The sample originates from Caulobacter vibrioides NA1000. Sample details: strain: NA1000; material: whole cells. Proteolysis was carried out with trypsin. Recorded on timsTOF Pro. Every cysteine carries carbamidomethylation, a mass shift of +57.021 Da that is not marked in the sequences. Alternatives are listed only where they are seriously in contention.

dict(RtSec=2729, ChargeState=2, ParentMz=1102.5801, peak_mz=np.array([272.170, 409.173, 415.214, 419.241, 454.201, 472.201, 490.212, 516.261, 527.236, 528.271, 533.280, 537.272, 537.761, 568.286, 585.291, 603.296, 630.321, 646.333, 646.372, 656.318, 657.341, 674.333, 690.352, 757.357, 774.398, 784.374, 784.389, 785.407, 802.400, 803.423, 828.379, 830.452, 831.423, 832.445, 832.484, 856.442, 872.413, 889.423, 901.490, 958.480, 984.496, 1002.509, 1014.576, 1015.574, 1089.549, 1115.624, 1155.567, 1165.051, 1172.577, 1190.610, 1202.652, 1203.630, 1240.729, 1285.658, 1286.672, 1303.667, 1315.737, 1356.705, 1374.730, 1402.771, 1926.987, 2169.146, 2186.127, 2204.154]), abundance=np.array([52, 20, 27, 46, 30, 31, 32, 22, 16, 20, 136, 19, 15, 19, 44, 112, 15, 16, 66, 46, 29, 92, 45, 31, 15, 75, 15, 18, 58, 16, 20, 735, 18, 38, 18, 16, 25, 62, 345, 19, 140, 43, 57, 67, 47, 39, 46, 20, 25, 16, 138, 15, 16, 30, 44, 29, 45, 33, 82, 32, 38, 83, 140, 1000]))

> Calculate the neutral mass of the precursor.
Mass (neutral) 2203.146 Da, computed as (m/z − 1.00728) × 2.

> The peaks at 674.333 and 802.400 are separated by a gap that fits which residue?
Taking the difference yields 128.067, in agreement with glutamine (Q), residue mass 128.059.

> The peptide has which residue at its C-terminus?
Arginine, symbol R.

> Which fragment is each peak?
272.170 y2+ +PR, 419.241 y3+ +F, 533.280 y4+ +N, 646.372 y5+ +I, 830.452 y7+ +PS, 901.490 y8+ +A, 1014.576 y9+ +L, 1115.624 y10+ +T, 1202.652 y11+ +S, 1315.737 y12+ +L, 1402.771 y13+ +S, 490.212 b5+, 603.296 b6+ +L, 674.333 b7+ +A, 802.400 b8+ +Q, 889.423 b9+ +S, 1002.509 b10+ +L, 1089.549 b11+ +S, 1190.610 b12+ +T, 1303.667 b13+ +L, 1374.730 b14+ +A, 516.261 y4-NH3+, 472.201 b5-H2O+, 585.291 b6-H2O+, 656.318 b7-H2O+, 784.389 b8-H2O+, 872.413 b9-NH3+, 984.496 b10-H2O+, 1172.577 b12-H2O+, 1285.658 b13-H2O+, 1286.672 b13-NH3+, 1356.705 b14-H2O+, 774.398 a8+, 2204.154 precursor+, 1015.574 y9+ M+1

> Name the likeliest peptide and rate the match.
  TGTTELAQSLSTLAPSINFPR 99%

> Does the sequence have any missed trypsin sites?
Missed sites: 0.